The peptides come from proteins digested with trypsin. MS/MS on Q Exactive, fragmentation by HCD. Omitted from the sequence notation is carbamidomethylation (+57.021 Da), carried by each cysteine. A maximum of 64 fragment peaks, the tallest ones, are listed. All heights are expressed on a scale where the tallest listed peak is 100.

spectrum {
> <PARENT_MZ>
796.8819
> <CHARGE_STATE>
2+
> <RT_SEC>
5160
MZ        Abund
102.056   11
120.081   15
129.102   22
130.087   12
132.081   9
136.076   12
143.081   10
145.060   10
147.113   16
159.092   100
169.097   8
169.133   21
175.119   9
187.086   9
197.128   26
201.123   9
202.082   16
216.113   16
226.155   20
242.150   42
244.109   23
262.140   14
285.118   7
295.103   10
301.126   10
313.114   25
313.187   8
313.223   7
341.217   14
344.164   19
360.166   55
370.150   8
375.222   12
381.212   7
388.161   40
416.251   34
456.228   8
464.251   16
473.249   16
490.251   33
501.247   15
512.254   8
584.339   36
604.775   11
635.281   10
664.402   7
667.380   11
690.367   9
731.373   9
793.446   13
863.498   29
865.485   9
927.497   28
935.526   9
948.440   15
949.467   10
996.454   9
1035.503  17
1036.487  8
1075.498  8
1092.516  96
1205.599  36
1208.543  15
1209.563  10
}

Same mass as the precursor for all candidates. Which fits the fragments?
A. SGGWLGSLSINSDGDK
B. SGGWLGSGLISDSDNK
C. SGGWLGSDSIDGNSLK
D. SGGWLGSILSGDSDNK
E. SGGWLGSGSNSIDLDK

The answer is E.

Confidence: secure, 99%
Fragment annotation: 129.102 y1-H2O; 130.087 y1-NH3; 145.060 b2; 147.113 y1; 159.092 Imm-W; 202.082 b3; 262.140 y2; 360.166 a4; 370.150 b4-H2O; 375.222 y3; 388.161 b4; 473.249 a5; 490.251 y4; 501.247 b5; 690.367 y6; 1035.503 y10; 1075.498 y11-NH3; 1092.516 y11; 1205.599 y12